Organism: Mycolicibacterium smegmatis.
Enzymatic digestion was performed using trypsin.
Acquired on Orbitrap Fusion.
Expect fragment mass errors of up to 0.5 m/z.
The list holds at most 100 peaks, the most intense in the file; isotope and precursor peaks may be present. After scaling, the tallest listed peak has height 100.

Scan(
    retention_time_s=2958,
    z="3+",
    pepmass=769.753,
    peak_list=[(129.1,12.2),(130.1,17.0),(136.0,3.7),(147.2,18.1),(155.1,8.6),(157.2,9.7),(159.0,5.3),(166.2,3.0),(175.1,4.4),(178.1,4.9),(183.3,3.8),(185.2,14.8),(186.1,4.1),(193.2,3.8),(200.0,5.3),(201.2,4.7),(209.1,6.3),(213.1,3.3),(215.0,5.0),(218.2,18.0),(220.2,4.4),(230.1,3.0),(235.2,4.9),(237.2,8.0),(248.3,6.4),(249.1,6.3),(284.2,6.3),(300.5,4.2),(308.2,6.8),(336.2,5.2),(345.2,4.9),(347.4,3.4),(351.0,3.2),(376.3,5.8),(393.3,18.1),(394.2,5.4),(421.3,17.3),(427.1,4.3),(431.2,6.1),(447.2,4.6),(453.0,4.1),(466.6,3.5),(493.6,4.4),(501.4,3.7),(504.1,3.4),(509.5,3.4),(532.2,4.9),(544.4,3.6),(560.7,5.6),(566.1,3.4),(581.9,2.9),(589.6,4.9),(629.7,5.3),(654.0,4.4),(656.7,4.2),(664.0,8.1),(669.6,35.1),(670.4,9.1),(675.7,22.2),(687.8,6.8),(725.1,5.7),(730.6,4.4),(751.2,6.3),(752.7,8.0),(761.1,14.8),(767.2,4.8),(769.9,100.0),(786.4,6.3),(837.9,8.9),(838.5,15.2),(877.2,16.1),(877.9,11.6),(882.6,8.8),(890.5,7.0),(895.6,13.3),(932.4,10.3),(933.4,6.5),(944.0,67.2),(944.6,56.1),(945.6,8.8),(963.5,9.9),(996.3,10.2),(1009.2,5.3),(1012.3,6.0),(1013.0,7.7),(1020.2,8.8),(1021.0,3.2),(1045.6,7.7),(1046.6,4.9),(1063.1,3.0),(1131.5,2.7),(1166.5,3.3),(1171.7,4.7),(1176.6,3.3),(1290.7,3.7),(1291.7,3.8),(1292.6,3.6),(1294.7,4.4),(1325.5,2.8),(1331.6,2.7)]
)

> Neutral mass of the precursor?
Applying (m/z − 1.00728) × 3 yields 2306.237 Da.

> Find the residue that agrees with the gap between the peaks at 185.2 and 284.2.
Difference 99.0, in line with valine (V) (residue mass 99.1).

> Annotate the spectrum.
147.2 is y(1) +K; 218.2 is y(2) +A; 431.2 is y(5) +GGV; 544.4 is y(6) +L; 890.5 is y(10); 1171.7 is y(13) +PSP; 837.9 is y(17)++; 895.6 is y(18)++ +D; 944.0 is y(19)++ +P; 675.7 is y(20)+++ +H; 185.2 is b(2) +LA; 284.2 is b(3) +V; 421.3 is b(4) +H; 882.6 is b(17)++; 996.3 is b(20)++ +LGG; 1045.6 is b(21)++ +V; 129.1 is y(1)-H2O; 130.1 is y(1)-NH3; 669.6 is y(20)-H2O+++; 751.2 is b(14)-H2O++; 157.2 is a(2); 393.3 is a(4); 136.0 is imm(Y)

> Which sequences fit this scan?
LAVHPDAYIRPSPTSGTLGGVAK (prob. 0.99)

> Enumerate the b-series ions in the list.
b2, b3, b4, b17, b20 and b21.

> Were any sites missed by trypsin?
Zero.